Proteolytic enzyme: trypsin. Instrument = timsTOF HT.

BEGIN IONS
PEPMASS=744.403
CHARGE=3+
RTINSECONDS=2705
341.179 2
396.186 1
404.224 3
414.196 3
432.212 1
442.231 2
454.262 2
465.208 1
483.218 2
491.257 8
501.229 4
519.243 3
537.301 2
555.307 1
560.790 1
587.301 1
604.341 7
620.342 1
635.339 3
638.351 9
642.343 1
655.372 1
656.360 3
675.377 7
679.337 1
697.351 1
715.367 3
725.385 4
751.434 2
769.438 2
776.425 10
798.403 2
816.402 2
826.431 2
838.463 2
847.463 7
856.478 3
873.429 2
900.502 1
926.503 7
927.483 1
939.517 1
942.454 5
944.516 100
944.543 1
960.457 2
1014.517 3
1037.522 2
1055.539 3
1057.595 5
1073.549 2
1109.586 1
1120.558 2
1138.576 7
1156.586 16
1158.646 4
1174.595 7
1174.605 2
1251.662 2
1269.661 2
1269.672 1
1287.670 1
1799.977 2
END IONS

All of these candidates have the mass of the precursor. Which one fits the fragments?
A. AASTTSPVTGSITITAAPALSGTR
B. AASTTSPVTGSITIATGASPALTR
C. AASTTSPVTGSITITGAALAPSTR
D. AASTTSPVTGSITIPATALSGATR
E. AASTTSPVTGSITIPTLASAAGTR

Result: D, AASTTSPVTGSITIPATALSGATR. Matches among the b and y ions: 15 for A, 14 for B, 14 for C, 20 for D and 16 for E.

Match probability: 99%
Interpreted peaks: {"341.179": "internal-PATA", "404.224": "y4", "414.196": "b5-H2O", "432.212": "b5", "442.231": "internal-PVTGS", "454.262": "internal-PATAL", "491.257": "y5", "501.229": "b6-H2O", "519.243": "b6", "604.341": "y6", "675.377": "y7", "697.351": "b8-H2O", "715.367": "b8", "776.425": "y8", "798.403": "b9-H2O", "816.402": "b9", "847.463": "y9", "873.429": "b10", "900.502": "y19^2", "926.503": "y10-H2O", "927.483": "y10-NH3", "942.454": "b11-H2O", "944.516": "y10", "960.457": "b11", "1055.539": "b12-H2O", "1057.595": "y11", "1073.549": "b12", "1156.586": "b13-H2O", "1158.646": "y12", "1174.595": "b13", "1269.672": "b14-H2O", "1287.670": "b14", "1799.977": "y19"}